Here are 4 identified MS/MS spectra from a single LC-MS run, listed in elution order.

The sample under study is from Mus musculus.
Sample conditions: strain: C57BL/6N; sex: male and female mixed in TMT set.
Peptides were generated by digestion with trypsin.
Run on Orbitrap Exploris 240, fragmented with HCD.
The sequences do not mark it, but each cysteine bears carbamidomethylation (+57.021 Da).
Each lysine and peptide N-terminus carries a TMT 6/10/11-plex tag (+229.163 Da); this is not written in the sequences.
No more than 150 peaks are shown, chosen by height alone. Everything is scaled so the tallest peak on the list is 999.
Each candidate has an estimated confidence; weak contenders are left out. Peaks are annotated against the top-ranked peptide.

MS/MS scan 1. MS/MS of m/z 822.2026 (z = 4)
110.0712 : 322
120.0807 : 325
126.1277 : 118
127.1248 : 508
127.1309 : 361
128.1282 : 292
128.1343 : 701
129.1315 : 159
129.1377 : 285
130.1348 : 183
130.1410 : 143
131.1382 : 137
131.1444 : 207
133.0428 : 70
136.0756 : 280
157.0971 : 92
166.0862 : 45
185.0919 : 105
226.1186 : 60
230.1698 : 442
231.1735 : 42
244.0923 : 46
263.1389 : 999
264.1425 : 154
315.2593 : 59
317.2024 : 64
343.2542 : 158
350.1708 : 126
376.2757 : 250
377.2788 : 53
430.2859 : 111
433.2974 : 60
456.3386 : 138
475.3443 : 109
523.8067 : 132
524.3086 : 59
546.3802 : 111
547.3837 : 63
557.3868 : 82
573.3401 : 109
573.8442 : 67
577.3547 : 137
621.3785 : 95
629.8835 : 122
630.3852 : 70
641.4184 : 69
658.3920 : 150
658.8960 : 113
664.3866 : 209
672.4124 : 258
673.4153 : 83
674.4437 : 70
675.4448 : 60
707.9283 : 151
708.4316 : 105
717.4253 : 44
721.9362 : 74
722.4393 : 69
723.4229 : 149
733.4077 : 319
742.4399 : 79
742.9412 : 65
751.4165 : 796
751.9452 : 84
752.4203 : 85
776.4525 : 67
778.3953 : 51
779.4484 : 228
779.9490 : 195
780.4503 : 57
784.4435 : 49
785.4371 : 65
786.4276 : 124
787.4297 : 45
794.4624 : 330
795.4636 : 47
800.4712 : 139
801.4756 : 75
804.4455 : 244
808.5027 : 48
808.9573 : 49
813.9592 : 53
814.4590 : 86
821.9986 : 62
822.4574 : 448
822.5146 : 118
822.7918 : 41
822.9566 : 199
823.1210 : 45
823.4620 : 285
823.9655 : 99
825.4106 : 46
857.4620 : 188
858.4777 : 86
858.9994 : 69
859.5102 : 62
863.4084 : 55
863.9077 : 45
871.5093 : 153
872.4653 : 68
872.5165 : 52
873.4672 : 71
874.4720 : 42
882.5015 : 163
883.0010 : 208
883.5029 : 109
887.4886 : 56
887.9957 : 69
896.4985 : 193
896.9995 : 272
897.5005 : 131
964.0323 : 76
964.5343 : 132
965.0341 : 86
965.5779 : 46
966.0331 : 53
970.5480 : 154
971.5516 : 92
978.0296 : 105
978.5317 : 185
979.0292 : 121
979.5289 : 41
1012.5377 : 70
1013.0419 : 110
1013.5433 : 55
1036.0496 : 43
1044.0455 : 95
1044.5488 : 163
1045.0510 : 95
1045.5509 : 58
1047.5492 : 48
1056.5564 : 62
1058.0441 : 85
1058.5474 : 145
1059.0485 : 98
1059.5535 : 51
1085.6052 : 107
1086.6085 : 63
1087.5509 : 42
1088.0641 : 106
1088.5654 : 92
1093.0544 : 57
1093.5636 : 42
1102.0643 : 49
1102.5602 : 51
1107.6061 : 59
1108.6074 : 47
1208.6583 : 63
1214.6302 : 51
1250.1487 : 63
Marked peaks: 786.4276 -> y6 | 857.4620 -> y7 +A | 970.5480 -> y8 +L | 1107.6061 -> y9 +H | 1208.6583 -> y10 +T | 523.8067 -> b5++ | 573.3401 -> b6++ +V | 629.8835 -> b7++ +L | 658.3920 -> b8++ +G | 707.9283 -> b9++ +V | 742.4399 -> b10-H2O++ | 110.0712 -> Imm-H | 120.0807 -> Imm-F | 133.0428 -> Imm-C(cam) | 230.1698 -> intact tag | 126.1277 -> tag reporter | 127.1248 -> tag reporter | 127.1309 -> tag reporter | 128.1282 -> tag reporter | 128.1343 -> tag reporter | 129.1315 -> tag reporter | 129.1377 -> tag reporter | 130.1348 -> tag reporter | 130.1410 -> tag reporter | 131.1382 -> tag reporter | 131.1444 -> tag reporter | 231.1735 -> intact tag isotope | 524.3086 -> b5++ isotope | 573.8442 -> b6++ isotope | 630.3852 -> b7++ isotope | 658.8960 -> b8++ isotope | 708.4316 -> b9++ isotope | 742.9412 -> b10-H2O++ isotope | 787.4297 -> y6 isotope | 971.5516 -> y8 isotope | 1108.6074 -> y9 isotope
Interpretation: KLGCEVLGVSVDSQFTHLAWINTPR (prob. 98%)
Share of listed intensity explained: 32%; Bonds covered: 10 of 24; Precursor neutral mass: 3284.781 Da; Order taken from the database: K1-E5, S10-F15, W20-R25

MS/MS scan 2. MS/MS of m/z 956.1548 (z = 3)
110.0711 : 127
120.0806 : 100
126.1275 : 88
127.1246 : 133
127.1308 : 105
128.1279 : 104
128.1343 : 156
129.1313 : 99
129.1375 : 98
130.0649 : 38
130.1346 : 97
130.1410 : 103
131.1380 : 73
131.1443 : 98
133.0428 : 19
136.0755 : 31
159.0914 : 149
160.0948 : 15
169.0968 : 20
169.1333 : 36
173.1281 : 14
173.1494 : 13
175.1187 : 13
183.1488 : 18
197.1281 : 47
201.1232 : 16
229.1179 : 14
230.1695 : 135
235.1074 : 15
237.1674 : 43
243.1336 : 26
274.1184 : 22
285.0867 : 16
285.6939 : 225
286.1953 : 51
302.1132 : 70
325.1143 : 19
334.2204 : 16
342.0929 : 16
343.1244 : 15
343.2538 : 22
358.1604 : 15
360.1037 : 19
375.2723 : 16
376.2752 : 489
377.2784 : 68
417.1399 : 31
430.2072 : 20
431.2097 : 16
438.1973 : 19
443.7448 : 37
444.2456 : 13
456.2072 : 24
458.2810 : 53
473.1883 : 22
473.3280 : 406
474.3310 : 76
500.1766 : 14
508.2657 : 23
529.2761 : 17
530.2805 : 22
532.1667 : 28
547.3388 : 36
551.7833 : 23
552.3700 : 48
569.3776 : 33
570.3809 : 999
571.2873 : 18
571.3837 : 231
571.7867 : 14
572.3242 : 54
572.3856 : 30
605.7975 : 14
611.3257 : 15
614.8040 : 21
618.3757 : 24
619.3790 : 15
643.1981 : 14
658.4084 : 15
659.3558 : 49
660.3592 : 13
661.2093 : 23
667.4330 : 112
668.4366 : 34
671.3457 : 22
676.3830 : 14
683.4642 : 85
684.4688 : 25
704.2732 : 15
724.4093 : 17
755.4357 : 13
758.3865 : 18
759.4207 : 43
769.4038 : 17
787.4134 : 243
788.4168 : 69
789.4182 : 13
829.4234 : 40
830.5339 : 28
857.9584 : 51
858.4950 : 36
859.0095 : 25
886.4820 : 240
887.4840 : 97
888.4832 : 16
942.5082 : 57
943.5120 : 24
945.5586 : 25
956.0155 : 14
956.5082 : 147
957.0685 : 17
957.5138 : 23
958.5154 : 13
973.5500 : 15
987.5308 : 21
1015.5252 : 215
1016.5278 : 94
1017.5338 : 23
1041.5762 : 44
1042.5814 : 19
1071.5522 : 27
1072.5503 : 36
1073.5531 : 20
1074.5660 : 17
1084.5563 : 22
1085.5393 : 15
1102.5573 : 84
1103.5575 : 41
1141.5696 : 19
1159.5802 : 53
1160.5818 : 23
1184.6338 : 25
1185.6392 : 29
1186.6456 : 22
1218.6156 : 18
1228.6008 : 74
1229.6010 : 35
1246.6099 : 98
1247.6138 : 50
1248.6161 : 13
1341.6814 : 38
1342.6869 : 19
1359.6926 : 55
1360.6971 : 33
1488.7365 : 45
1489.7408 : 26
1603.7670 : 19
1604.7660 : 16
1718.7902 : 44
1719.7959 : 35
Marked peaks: 376.2752 -> y1 +K | 1141.5696 -> y8 | 571.2873 -> y8++ | 1228.6008 -> y9 +S | 614.8040 -> y9++ | 1341.6814 -> y10 +I | 671.3457 -> y10++ | 605.7975 -> y9-H2O++ | 120.0806 -> Imm-F | 133.0428 -> Imm-C(cam) | 136.0755 -> Imm-Y | 126.1275 -> tag reporter | 127.1246 -> tag reporter | 127.1308 -> tag reporter | 128.1279 -> tag reporter | 128.1343 -> tag reporter | 129.1313 -> tag reporter | 129.1375 -> tag reporter | 130.1346 -> tag reporter | 130.1410 -> tag reporter | 131.1380 -> tag reporter | 131.1443 -> tag reporter | 377.2784 -> y1 isotope | 571.7867 -> y8++ isotope | 1229.6010 -> y9 isotope | 1342.6869 -> y10 isotope
Interpretation: VCKDCYQIISGFTDSEEK (prob. 90%)
Share of listed intensity explained: 25%; Bonds covered: 4 of 17; Precursor neutral mass: 2865.443 Da; Order taken from the database: V1-I8, G11-E17

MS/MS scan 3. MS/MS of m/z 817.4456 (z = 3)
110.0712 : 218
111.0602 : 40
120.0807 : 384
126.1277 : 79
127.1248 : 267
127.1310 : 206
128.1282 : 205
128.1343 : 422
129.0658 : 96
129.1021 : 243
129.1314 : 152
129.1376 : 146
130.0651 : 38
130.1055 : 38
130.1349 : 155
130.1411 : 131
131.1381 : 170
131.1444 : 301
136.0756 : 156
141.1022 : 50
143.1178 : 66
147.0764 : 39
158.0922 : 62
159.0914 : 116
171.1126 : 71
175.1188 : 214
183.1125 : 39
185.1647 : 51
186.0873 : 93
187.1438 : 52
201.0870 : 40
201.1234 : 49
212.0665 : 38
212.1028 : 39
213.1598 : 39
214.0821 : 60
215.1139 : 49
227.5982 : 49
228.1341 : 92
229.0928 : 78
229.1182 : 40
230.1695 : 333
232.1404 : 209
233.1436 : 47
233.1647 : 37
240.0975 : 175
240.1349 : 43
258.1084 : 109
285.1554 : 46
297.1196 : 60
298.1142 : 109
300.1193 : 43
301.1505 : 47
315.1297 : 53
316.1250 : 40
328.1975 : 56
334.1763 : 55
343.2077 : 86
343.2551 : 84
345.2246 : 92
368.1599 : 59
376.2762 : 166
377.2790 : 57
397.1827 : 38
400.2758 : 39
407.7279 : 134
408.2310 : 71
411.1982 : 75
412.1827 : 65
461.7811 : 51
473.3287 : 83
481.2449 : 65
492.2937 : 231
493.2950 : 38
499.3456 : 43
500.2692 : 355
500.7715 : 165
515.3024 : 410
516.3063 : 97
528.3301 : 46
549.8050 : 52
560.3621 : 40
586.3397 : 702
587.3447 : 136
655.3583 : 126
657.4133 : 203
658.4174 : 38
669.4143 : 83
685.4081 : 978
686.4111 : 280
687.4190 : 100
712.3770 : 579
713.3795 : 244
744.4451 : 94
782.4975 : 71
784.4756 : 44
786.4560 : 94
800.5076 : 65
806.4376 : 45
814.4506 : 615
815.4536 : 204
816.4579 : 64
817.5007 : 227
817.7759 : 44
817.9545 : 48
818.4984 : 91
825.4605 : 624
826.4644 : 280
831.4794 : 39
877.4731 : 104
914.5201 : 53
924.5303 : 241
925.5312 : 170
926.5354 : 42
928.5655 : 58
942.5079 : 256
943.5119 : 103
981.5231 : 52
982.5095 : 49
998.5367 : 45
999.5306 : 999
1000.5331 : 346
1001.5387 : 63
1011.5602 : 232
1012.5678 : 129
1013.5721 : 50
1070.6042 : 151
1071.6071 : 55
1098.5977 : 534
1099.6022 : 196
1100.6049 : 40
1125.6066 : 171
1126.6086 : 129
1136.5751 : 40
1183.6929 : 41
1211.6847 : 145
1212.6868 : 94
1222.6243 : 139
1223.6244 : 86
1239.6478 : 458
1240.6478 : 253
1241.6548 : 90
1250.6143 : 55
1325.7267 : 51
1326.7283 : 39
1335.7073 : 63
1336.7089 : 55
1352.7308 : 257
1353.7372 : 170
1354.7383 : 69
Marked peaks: 175.1188 -> y1 +R | 232.1404 -> y2 +G | 345.2246 -> y3 +I | 492.2937 -> y4 +F | 655.3583 -> y5 +Y | 712.3770 -> y6 +G | 825.4605 -> y7 +L | 924.5303 -> y8 +V | 1011.5602 -> y9 +S | 1125.6066 -> y10 +N | 1239.6478 -> y11 +N | 1352.7308 -> y12 +I | 343.2551 -> b1 +L | 400.2758 -> b2 +G | 515.3024 -> b3 +D | 586.3397 -> b4 +A | 685.4081 -> b5 +V | 814.4506 -> b6 +E | 942.5079 -> b7 +Q | 999.5306 -> b8 +G | 1098.5977 -> b9 +V | 1211.6847 -> b10 +I | 1325.7267 -> b11 +N | 158.0922 -> y1-NH3 | 215.1139 -> y2-NH3 | 328.1975 -> y3-NH3 | 1222.6243 -> y11-NH3 | 1335.7073 -> y12-NH3 | 981.5231 -> b8-H2O | 982.5095 -> b8-NH3 | 657.4133 -> a5 | 786.4560 -> a6 | 914.5201 -> a7 | 1070.6042 -> a9 | 1183.6929 -> a10 | 143.1178 -> int AV-CO | 171.1126 -> int AV | 185.1647 -> int VI-CO | 186.0873 -> int QG | 201.1234 -> int VE-CO | 213.1598 -> int VI | 228.1341 -> int IN | 229.0928 -> int NN | 229.1182 -> int VE | 240.0975 -> int EQ-H2O | 258.1084 -> int EQ | 285.1554 -> int QGV | 297.1196 -> int EQG-H2O | 298.1142 -> int NNS-H2O | 301.1505 -> int NSV | 315.1297 -> int EQG | 316.1250 -> int NNS | 334.1763 -> int LGY | 368.1599 -> int GYF | 481.2449 -> int LGYF | 120.0807 -> Imm-F | 136.0756 -> Imm-Y | 230.1695 -> intact tag | 126.1277 -> tag reporter | 127.1248 -> tag reporter | 127.1310 -> tag reporter | 128.1282 -> tag reporter | 128.1343 -> tag reporter | 129.1314 -> tag reporter | 129.1376 -> tag reporter | 130.1349 -> tag reporter | 130.1411 -> tag reporter | 131.1381 -> tag reporter | 131.1444 -> tag reporter | 233.1436 -> y2 isotope | 493.2950 -> y4 isotope | 516.3063 -> b3 isotope | 587.3447 -> b4 isotope | 658.4174 -> a5 isotope | 686.4111 -> b5 isotope | 687.4190 -> b5 2nd isotope | 713.3795 -> y6 isotope | 815.4536 -> b6 isotope | 816.4579 -> b6 2nd isotope | 826.4644 -> y7 isotope | 925.5312 -> y8 isotope | 926.5354 -> y8 2nd isotope | 943.5119 -> b7 isotope | 1000.5331 -> b8 isotope | 1001.5387 -> b8 2nd isotope | 1012.5678 -> y9 isotope | 1013.5721 -> y9 2nd isotope | 1071.6071 -> a9 isotope | 1099.6022 -> b9 isotope | 1100.6049 -> b9 2nd isotope | 1126.6086 -> y10 isotope | 1212.6868 -> b10 isotope | 1223.6244 -> y11-NH3 isotope | 1240.6478 -> y11 isotope | 1241.6548 -> y11 2nd isotope | 1326.7283 -> b11 isotope | 1336.7089 -> y12-NH3 isotope | 1353.7372 -> y12 isotope | 1354.7383 -> y12 2nd isotope
Interpretation: LGDAVEQGVINNSVLGYFIGR (prob. 99%)
Share of listed intensity explained: 81%; Bonds covered: 20 of 20; Precursor neutral mass: 2449.315 Da; Order taken from the database: none

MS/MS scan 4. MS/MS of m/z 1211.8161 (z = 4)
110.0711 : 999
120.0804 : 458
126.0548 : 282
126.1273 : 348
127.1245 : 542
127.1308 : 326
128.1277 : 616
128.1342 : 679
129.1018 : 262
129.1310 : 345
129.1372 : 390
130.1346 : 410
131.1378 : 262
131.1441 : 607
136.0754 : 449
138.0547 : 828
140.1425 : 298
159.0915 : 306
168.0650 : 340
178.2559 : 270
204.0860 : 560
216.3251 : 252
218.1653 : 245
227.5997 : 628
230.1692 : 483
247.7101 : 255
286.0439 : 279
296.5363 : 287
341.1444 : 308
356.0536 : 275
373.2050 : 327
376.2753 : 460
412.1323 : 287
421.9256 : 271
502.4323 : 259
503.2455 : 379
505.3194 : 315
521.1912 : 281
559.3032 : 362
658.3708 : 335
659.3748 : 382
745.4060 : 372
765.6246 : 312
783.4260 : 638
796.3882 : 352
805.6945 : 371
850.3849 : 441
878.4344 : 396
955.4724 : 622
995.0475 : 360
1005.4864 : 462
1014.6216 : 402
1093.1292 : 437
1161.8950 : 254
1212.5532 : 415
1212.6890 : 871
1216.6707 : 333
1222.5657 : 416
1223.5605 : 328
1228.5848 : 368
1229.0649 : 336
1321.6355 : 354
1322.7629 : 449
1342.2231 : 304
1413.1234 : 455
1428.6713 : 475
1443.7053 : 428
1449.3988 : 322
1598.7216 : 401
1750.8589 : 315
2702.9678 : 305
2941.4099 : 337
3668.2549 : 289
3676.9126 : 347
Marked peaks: 376.2753 -> y1 +K | 505.3194 -> y2 +E | 783.4260 -> y4 +FM | 955.4724 -> y6 +GD | 1228.5848 -> y8 +CL | 1428.6713 -> y10 +AE | 559.3032 -> b3 +SQN | 658.3708 -> b4 +V | 745.4060 -> b5 +S | 1005.4864 -> b7 +ME | 1598.7216 -> b12 | 341.1444 -> int PEN | 110.0711 -> Imm-H | 120.0804 -> Imm-F | 136.0754 -> Imm-Y | 230.1692 -> intact tag | 126.1273 -> tag reporter | 127.1245 -> tag reporter | 127.1308 -> tag reporter | 128.1277 -> tag reporter | 128.1342 -> tag reporter | 129.1310 -> tag reporter | 129.1372 -> tag reporter | 130.1346 -> tag reporter | 131.1378 -> tag reporter | 131.1441 -> tag reporter
Interpretation: SQNVSMESEVYDTPENIVHGSGSQLFDHVAECLGDFMEK (prob. 90%)
Share of listed intensity explained: 41%; Bonds covered: 11 of 38; Precursor neutral mass: 4843.235 Da; Order taken from the database: S1-N3, M6-E7, S8-D12, T13-V29, A30-E31, C32-L33, G34-D35, F36-M37